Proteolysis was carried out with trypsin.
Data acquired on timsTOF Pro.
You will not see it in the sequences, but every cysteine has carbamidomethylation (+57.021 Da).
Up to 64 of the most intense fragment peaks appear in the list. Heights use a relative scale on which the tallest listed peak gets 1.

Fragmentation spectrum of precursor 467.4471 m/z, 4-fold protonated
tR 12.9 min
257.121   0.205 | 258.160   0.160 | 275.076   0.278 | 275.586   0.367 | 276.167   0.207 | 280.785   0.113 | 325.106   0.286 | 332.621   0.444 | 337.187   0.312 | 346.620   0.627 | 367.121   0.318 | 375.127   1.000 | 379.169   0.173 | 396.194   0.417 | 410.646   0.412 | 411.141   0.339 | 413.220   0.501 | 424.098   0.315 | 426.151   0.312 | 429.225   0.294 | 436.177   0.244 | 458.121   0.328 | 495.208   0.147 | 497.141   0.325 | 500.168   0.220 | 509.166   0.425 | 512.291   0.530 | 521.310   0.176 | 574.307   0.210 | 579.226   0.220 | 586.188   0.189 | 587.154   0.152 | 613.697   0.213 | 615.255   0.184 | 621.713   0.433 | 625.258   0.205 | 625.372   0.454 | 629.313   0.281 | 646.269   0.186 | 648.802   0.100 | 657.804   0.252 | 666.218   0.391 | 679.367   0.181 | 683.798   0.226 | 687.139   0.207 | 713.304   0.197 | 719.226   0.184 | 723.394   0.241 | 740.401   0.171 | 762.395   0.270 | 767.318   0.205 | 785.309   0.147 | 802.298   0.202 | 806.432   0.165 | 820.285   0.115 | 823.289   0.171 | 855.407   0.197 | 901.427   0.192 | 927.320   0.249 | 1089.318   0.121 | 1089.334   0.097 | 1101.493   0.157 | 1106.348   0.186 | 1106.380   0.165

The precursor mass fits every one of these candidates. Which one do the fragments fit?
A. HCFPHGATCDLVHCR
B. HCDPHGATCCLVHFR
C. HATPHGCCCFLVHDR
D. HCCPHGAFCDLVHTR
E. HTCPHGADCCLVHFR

D

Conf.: almost certain
Ions assigned: 375.127: b6++; 346.620: b5++; 512.291: y4; 413.220: y3; 625.372: y5; 621.713: b10++; 396.194: y3-NH3; 410.646: b7++; 458.121: b3; 276.167: y2; 802.298: b7-H2O; 740.401: y6; 258.160: y2-H2O; 1101.493: y9-NH3; 820.285: b7